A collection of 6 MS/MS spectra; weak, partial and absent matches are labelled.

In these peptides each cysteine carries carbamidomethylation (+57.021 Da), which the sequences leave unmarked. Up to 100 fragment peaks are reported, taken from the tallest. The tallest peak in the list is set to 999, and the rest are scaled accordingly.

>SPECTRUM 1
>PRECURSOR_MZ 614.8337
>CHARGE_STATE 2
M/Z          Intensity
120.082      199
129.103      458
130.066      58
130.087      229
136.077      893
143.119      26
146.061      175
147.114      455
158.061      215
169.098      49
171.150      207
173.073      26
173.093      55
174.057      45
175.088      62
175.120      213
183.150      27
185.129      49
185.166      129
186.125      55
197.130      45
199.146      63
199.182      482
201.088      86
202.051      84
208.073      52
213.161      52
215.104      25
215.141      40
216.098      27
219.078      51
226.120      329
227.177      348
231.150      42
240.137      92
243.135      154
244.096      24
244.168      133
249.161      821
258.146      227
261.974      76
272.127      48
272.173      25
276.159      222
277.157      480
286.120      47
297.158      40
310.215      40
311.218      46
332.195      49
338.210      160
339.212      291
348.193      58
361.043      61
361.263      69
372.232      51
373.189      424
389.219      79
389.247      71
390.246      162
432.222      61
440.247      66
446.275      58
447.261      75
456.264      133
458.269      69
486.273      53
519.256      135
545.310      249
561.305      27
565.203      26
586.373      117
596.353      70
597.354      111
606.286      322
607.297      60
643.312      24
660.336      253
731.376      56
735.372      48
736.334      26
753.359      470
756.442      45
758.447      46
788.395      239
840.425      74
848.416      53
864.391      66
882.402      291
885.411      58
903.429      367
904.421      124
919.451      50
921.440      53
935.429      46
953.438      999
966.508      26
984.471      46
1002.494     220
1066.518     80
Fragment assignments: -
Peptide: unidentified

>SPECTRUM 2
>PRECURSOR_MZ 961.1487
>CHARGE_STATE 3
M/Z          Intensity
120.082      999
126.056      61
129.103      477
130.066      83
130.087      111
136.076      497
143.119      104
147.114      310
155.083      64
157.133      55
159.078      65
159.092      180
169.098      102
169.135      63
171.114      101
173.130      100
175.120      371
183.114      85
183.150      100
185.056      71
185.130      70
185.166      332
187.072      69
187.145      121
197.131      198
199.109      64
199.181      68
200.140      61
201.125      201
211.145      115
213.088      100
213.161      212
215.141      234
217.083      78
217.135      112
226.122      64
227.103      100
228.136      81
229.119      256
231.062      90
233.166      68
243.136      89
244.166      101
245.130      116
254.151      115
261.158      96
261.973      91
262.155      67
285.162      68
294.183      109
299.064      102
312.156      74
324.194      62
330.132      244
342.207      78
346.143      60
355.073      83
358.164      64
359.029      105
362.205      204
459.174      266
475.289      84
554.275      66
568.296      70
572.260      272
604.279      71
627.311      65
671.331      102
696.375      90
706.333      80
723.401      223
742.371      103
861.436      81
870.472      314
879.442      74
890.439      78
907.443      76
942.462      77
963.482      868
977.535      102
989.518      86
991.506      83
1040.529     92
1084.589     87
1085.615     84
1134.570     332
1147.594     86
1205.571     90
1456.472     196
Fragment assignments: 120.082 (Imm-F); 136.076 (Imm-Y); 129.103 (y1-H2O); 185.166 (a2); 870.472 (y7); 147.114 (y1); 723.401 (y6); 213.161 (b2); 362.205 (y3); 130.087 (y1-NH3); 261.158 (y2); 1084.589 (y9); 475.289 (y4); 890.439 (b8)
Peptide: LVDTFDAQYSVISNDETLFTFLTNK
Certainty: fairly confident
Other candidates: none
Modifications: none
Bonds covered: 9 of 24

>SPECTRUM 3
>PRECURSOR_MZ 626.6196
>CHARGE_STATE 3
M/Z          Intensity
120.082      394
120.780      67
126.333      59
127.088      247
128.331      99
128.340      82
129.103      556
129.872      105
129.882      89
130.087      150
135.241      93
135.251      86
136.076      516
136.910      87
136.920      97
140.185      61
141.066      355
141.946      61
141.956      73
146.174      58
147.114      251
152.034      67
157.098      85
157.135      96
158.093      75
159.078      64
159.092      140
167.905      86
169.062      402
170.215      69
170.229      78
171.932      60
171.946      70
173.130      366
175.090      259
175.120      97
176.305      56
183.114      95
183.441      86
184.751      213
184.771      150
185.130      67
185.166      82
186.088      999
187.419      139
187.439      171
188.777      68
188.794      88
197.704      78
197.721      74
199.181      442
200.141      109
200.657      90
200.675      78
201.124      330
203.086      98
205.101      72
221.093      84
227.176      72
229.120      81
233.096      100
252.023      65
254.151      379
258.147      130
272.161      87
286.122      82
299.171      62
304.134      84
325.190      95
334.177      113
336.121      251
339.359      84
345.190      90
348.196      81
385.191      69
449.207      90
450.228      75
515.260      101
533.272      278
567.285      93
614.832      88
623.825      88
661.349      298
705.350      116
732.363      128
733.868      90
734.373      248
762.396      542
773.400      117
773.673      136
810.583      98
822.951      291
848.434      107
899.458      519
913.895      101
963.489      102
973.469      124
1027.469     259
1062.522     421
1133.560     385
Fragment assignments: -
Peptide: unidentified

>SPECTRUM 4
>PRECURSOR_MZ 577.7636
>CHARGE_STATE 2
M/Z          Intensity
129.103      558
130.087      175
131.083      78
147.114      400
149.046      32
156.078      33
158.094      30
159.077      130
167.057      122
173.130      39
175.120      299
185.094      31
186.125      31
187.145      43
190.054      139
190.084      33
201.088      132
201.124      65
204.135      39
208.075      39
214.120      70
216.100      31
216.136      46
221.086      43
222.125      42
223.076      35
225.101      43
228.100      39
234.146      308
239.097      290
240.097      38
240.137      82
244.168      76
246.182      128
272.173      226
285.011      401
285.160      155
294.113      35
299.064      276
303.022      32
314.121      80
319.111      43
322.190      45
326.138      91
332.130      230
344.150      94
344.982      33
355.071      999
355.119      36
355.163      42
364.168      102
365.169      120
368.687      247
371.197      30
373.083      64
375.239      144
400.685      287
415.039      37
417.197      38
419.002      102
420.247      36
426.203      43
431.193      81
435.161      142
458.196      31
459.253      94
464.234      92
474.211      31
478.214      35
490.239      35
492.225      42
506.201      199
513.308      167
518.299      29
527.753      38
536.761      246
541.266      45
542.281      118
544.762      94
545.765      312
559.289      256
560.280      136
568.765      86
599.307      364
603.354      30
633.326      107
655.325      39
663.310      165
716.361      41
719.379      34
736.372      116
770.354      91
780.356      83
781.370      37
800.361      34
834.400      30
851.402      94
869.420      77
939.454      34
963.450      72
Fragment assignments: -
Peptide: not identified

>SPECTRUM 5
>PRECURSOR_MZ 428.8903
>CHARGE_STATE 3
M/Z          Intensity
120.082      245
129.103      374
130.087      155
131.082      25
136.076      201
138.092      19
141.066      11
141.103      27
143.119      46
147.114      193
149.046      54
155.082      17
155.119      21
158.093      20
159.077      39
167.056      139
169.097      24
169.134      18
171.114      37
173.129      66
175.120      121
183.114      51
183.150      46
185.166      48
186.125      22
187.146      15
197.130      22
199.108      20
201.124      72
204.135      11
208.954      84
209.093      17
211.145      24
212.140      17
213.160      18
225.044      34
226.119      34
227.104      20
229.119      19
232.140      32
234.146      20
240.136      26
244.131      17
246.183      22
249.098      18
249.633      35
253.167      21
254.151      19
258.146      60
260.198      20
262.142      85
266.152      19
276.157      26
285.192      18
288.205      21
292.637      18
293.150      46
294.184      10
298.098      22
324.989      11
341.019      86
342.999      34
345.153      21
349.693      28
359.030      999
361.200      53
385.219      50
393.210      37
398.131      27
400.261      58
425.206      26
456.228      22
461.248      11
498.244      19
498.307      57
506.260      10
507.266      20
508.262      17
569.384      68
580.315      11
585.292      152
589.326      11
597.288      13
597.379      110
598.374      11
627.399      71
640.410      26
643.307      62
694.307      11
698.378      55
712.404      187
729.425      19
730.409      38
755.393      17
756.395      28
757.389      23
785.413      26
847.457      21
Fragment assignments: -
Peptide: no peptide assigned

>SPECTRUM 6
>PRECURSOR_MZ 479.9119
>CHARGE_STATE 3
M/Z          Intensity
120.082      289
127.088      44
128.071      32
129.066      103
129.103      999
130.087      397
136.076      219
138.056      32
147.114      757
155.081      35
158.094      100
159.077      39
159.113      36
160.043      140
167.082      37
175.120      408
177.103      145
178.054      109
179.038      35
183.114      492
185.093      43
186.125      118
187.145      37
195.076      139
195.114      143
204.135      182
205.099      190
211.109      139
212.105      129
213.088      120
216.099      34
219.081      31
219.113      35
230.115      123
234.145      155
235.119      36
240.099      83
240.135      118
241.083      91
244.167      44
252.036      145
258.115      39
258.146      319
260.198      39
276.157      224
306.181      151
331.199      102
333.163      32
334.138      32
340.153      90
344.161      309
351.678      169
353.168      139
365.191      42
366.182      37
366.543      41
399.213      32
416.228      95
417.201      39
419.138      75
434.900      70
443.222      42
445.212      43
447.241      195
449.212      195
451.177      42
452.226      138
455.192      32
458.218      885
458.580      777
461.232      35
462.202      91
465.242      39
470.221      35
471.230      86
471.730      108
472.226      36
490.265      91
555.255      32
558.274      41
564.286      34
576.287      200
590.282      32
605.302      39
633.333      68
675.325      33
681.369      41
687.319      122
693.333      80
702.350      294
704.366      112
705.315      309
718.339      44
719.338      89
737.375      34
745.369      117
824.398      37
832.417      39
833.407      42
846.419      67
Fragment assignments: -
Peptide: unknown

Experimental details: Material from Arabidopsis thaliana was analysed. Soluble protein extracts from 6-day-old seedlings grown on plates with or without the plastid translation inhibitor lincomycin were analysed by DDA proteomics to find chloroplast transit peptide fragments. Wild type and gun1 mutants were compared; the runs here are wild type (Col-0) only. The digest was prepared with trypsin. Mass spectrometer: Q Exactive.